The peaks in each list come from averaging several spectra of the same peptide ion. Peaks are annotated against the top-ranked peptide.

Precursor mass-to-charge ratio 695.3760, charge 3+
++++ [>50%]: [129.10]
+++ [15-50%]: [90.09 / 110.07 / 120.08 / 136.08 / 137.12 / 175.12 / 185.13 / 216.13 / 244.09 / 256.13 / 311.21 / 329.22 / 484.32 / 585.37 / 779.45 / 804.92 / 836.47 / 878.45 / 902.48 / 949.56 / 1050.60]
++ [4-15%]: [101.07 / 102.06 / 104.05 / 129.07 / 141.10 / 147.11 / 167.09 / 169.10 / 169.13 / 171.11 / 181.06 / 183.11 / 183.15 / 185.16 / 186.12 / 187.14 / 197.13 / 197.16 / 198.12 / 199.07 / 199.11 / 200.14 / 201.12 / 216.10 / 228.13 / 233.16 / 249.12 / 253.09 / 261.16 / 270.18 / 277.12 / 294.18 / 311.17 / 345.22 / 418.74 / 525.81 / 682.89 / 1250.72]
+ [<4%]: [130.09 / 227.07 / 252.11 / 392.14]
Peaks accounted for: y1 +R 175.12; y4 +PLV 484.32; y5 +T 585.37; y6 +H(+57.02) 779.45; y7 +G 836.47; y7(2+) 418.74; y8 +I 949.56; y9 +T 1050.60; y9(2+) 525.81; y11 +SL 1250.72; y12(2+) +N 682.89; y14(2+) +ED 804.92; y15(2+) +F 878.45; b2 +SK 216.13; b3 +I 329.22; b2-18 198.12; b2-17 199.11; b3-18 311.21; int IG 171.11; int SL-18 183.11; int SL 201.12; int IF-28 233.16; int FE-28 249.12; int GH(+57.02) 252.11; int IF 261.16; int FE 277.12; int FED 392.14; immonium E 102.06; immonium H 110.07; immonium F 120.08
Proposed sequence: SKIFEDNSLTIGH(+57.02)TPLVR (confidence 0.99)
Theoretical neutral mass: 2083.1062 Da
From protein: Cysteine synthase A (cysK, P0ABK5)
Position in protein: 2-19
Species: Escherichia coli

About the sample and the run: The origin of the sample is Escherichia coli. The data were collected using HCD fragmentation.